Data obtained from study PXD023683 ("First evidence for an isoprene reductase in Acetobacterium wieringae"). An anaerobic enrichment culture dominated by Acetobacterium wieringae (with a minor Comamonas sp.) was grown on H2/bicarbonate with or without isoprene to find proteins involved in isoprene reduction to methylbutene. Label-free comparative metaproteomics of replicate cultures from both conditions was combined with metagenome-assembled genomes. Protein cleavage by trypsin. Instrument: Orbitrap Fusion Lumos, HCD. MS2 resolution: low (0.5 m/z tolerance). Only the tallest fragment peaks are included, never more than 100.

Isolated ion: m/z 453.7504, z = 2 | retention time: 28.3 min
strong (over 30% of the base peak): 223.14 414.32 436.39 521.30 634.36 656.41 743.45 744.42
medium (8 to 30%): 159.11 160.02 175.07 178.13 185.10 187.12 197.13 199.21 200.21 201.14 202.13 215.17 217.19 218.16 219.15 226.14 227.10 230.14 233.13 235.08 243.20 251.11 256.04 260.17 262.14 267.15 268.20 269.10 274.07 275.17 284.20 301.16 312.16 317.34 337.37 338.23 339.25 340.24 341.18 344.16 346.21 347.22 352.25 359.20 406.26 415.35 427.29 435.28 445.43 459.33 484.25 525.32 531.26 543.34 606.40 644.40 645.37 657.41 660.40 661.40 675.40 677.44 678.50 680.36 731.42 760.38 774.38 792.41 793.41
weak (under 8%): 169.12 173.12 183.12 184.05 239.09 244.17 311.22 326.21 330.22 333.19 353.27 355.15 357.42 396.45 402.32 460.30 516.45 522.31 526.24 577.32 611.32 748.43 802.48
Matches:
* YSLEPVAK, probability 0.99
Mods: none; Calculated monoisotopic mass: 905.4858 Da; Share of listed intensity explained: 29%; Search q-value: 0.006; Residues the ladder does not order: none
Peaks accounted for: 218.16 y2+ | 223.14 a2+ | 233.13 b2-H2O+ | 251.11 b2+ | 317.34 y3+ | 346.21 b3-H2O+ | 414.32 y4+ | 415.35 y4+ iso1 | 543.34 y5+ | 656.41 y6+ | 657.41 y6+ iso1 | 743.45 y7+ | 744.42 y7+ iso1 | 760.38 b7+